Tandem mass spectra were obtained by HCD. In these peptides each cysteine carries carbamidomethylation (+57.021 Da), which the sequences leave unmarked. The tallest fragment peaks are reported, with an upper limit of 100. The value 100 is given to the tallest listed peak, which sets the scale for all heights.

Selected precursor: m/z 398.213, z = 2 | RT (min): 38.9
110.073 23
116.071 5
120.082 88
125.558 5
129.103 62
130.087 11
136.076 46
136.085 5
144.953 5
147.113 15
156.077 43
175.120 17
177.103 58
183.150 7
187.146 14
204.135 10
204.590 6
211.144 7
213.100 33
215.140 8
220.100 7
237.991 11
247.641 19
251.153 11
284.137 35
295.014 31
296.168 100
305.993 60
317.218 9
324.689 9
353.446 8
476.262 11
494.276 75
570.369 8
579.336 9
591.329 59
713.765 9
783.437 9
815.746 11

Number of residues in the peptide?
Residues: 8.

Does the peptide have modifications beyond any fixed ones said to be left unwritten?
Negative.

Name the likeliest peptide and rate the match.
GFPPLAGH (confidence 99%)

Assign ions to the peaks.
{"156.077": "y1", "213.100": "y2", "284.137": "y3", "494.276": "y5", "247.641": "y5²⁺", "591.329": "y6", "296.168": "y6²⁺", "177.103": "a2", "183.150": "internal PL-CO", "211.144": "internal PL", "110.073": "imm. H", "120.082": "imm. F"}

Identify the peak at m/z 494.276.
m/z 494.276 represents y5, namely the last 5 residues (PLAGH), charge 1+.

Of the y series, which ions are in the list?
y1, y2, y3, y5 and y6.

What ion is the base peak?
m/z: 296.168 | Ion: y6²⁺ | Description: the last 6 residues (PPLAGH), charge 2+